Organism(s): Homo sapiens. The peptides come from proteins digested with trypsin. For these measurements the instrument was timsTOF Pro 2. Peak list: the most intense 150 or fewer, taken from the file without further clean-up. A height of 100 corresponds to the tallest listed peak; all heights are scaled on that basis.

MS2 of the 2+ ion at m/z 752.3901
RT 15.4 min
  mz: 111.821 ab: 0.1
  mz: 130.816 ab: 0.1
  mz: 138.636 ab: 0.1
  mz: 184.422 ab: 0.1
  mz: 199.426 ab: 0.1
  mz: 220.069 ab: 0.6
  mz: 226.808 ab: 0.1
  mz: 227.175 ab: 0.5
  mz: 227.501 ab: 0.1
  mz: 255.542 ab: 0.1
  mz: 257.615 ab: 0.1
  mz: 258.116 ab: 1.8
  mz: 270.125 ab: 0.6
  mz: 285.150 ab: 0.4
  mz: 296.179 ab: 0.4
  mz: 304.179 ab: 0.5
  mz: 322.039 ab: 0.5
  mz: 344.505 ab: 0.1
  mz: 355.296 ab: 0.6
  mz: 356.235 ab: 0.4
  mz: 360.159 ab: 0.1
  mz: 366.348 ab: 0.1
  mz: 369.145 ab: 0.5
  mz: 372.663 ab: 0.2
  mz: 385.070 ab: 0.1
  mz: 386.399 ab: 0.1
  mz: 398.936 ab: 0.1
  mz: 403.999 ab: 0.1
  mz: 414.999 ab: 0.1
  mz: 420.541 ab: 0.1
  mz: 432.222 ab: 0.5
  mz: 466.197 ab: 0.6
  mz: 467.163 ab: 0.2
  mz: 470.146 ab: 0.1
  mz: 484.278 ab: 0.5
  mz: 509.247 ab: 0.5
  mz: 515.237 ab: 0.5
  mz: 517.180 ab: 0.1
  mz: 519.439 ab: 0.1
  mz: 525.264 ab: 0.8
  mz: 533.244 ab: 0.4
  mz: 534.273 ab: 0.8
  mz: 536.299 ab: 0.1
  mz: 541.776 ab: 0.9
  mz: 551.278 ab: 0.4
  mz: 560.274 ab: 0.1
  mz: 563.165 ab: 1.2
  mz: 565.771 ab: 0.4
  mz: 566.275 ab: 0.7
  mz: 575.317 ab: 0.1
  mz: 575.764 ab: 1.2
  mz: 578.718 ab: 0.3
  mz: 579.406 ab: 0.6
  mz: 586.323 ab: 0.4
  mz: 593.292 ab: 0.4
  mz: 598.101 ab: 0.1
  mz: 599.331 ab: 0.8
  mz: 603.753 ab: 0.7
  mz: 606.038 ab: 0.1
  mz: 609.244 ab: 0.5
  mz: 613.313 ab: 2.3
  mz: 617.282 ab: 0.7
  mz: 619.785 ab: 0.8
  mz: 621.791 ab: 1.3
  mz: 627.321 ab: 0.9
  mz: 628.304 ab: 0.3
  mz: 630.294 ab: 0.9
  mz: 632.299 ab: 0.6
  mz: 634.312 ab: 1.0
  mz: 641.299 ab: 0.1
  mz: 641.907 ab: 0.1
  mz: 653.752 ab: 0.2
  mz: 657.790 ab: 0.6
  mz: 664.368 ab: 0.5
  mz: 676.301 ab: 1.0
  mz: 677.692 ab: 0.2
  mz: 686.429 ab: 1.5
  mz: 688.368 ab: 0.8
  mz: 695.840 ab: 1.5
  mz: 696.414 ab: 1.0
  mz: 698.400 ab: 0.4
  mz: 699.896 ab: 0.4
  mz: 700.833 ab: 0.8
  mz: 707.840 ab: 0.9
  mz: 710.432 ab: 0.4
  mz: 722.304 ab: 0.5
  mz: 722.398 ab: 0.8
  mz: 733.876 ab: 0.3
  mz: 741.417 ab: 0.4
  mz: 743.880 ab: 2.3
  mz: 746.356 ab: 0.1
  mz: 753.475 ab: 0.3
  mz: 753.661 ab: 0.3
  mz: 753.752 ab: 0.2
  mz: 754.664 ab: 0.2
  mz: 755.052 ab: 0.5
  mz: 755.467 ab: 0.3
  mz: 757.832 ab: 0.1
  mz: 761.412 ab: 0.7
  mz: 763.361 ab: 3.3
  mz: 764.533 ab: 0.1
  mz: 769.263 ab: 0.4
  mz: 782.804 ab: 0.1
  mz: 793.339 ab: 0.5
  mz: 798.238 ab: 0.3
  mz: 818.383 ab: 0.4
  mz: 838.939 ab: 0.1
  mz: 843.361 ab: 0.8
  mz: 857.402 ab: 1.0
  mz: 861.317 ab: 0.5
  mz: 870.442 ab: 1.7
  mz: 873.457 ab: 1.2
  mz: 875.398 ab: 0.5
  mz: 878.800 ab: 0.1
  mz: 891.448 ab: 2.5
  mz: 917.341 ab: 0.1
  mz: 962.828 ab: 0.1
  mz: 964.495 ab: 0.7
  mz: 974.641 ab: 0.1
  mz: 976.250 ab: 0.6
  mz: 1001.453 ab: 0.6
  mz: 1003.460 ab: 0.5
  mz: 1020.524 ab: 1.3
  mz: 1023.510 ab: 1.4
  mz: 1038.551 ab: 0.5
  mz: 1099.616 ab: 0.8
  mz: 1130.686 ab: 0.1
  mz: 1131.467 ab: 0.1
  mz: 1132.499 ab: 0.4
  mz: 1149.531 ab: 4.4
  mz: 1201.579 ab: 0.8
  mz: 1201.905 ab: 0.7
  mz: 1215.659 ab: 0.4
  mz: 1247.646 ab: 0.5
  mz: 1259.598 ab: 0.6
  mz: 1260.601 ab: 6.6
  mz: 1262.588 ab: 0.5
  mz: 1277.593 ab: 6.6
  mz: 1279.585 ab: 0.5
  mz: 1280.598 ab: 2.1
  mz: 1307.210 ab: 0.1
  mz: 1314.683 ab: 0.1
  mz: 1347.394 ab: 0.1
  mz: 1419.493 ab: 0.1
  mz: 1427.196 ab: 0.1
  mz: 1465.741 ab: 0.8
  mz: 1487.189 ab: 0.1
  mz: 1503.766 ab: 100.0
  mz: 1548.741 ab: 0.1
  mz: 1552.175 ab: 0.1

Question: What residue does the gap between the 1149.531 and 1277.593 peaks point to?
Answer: gap=128.062; residue=glutamine (Q); residue mass=128.059

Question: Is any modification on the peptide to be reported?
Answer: None.

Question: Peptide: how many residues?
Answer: Residues: 12.

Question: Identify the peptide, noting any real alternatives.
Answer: LIQEEKETTEQR, probability 0.99

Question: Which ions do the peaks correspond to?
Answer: 432.222 is y3; 634.312 is y5; 763.361 is y6; 891.448 is y7; 1149.531 is y9; 1277.593 is y10; 695.840 is y11^2+; 227.175 is b2; 484.278 is b4; 613.313 is b5; 741.417 is b6; 870.442 is b7; 1201.579 is b10; 617.282 is y5-NH3; 1003.460 is y8-NH3; 1132.499 is y9-NH3; 566.275 is y9-H2O^2+; 1259.598 is y10-H2O; 630.294 is y10-H2O^2+; 743.880 is precursor-NH3^2+; 1503.766 is precursor